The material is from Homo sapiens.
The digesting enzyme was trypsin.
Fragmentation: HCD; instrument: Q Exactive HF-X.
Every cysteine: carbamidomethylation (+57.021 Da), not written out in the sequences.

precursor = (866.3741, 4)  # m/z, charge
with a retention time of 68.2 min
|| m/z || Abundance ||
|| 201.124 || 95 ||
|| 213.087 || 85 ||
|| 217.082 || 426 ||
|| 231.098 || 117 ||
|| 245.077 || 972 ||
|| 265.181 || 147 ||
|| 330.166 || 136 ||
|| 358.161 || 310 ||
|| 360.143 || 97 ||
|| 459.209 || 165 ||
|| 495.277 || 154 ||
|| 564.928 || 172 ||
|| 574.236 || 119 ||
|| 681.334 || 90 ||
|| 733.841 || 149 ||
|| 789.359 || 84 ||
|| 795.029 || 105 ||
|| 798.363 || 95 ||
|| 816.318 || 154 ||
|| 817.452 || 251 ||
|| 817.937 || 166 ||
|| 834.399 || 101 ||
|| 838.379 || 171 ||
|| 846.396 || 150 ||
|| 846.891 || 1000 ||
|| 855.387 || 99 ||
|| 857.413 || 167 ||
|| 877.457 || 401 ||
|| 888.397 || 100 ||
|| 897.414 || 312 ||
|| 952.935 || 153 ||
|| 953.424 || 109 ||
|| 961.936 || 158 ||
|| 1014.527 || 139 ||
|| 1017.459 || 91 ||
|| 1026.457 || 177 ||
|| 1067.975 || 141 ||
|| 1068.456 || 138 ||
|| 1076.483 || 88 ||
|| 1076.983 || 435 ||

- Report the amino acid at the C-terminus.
  Lysine, written K.

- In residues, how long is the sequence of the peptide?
  It contains 30 residues.

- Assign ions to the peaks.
  265.181 = y(2) | 681.334 = y(6) | 877.457 = y(8) | 733.841 = y(13)++ | 798.363 = y(14)++ | 846.891 = y(15)++ | 564.928 = y(15)+++ | 897.414 = y(16)++ | 961.936 = y(17)++ | 1026.457 = y(18)++ | 1076.983 = y(19)++ | 789.359 = y(21)+++ | 245.077 = b(2) | 358.161 = b(3) | 459.209 = b(4) | 574.236 = b(5) | 838.379 = y(15)-NH3++ | 952.935 = y(17)-H2O++ | 953.424 = y(17)-NH3++ | 1017.459 = y(18)-H2O++ | 1067.975 = y(19)-H2O++ | 217.082 = a(2) | 330.166 = a(3) | 201.124 = internal-VT | 213.087 = internal-TE-H2O | 231.098 = internal-TE | 360.143 = internal-TEE

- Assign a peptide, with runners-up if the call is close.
  DELTDLDQS(+79.97)NVTEETPEGEEHHPVADTENK(+4.03)
P(correct): 0.90
Also possible: DELTDLDQSNVT(+79.97)EETPEGEEHHPVADTENK(+4.03) 0.05
Same sequence; the site is what is uncertain.

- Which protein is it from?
  Isoform 3 of SERPINE1 mRNA-binding protein 1 (SERBP1, Q8NC51-3), residues 229 to 258.